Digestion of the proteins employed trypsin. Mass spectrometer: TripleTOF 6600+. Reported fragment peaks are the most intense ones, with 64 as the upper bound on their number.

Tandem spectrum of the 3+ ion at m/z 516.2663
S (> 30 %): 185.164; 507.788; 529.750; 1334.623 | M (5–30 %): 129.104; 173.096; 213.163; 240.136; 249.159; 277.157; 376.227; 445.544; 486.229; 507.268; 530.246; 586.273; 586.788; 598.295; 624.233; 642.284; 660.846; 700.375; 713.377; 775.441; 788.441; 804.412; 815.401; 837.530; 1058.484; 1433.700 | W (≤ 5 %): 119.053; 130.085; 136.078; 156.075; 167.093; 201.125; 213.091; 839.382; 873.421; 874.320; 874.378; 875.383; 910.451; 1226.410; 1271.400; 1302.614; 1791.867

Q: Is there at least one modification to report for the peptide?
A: The answer is yes: carbamidomethylation on C6.

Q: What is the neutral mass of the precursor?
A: 1545.777 Da, from (m/z − 1.00728) × 3.

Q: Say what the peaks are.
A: 598.295 is y_5+; 486.229 is y_8++ +C(+57.02)NV; 1058.484 is y_9+ +S; 529.750 is y_9++; 1334.623 is y_11+ +YI; 1433.700 is y_12+ +V; 213.163 is b_2+ +IV; 376.227 is b_3+ +Y; 185.164 is a_2+; 201.125 is int IS; 249.159 is int YI-CO; 277.157 is int YI; 136.078 is imm Y

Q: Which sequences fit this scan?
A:
* IVYISC(+57.02)NVHSQAR [90%]

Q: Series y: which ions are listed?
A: y5, y8, y9, y11 and y12.

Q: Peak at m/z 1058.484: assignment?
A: At m/z 1058.484 the ion is y_9+, which denotes the last 9 residues (SCNVHSQAR), charge 1+.

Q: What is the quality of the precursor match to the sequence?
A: theoretical_mz=516.2647; error=+3.1 ppm.

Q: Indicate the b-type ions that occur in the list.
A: b2 and b3.